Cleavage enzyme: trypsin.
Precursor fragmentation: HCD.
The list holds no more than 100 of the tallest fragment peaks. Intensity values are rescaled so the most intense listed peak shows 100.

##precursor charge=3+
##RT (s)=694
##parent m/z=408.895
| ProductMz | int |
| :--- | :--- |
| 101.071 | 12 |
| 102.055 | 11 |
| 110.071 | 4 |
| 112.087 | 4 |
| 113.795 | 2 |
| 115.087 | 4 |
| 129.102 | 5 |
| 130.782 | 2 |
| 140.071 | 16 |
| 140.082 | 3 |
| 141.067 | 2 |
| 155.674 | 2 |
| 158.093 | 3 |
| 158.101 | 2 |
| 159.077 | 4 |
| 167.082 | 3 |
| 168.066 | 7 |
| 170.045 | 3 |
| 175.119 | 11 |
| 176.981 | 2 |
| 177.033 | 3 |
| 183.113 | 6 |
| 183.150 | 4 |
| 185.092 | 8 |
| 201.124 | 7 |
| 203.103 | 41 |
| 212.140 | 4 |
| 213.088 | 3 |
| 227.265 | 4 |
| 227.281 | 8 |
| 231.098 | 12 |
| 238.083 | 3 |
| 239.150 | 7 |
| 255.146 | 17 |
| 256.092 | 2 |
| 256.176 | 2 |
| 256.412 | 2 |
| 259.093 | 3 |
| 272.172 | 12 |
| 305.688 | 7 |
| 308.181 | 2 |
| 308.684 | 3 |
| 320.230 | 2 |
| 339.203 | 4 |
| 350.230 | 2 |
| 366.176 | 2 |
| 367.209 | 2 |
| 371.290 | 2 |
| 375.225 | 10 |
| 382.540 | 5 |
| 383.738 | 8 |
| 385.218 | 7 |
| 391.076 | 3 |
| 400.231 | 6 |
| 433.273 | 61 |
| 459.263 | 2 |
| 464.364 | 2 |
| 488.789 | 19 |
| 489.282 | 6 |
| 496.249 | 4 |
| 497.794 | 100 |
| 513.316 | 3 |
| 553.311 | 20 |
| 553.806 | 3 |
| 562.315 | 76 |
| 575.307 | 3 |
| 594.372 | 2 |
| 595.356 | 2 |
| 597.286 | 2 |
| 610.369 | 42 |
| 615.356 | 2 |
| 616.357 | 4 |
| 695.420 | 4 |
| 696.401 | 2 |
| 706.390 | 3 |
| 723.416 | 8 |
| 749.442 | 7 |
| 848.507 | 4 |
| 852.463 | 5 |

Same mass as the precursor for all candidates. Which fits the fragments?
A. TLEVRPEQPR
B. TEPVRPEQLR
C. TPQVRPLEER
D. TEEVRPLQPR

Choose D, TEEVRPLQPR. Looking at matched b and y ions, we get 5 for A, 4 for B, 3 for C and 11 for D.

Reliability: 99%
Peak annotations: [(101.071, "imm. Q"), (102.055, "imm. E"), (112.087, "imm. R-NH3"), (158.093, "y1-NH3"), (175.119, "y1"), (203.103, "a2"), (213.088, "b2-H2O"), (231.098, "b2"), (255.146, "y2-NH3"), (256.176, "int(VR)"), (259.093, "int(EE)"), (272.172, "y2"), (305.688, "y5^2"), (339.203, "int(PLQ)"), (367.209, "int(EVR-H2O)"), (375.225, "y6-NH3^2"), (383.738, "y6^2"), (385.218, "int(EVR)"), (400.231, "y3"), (433.273, "y7^2"), (488.789, "y8-H2O^2"), (489.282, "y8-NH3^2"), (497.794, "y8^2"), (513.316, "y4"), (553.311, "y9-H2O^2"), (553.806, "y9-NH3^2"), (562.315, "y9^2"), (610.369, "y5"), (749.442, "y6-NH3"), (848.507, "y7-NH3")]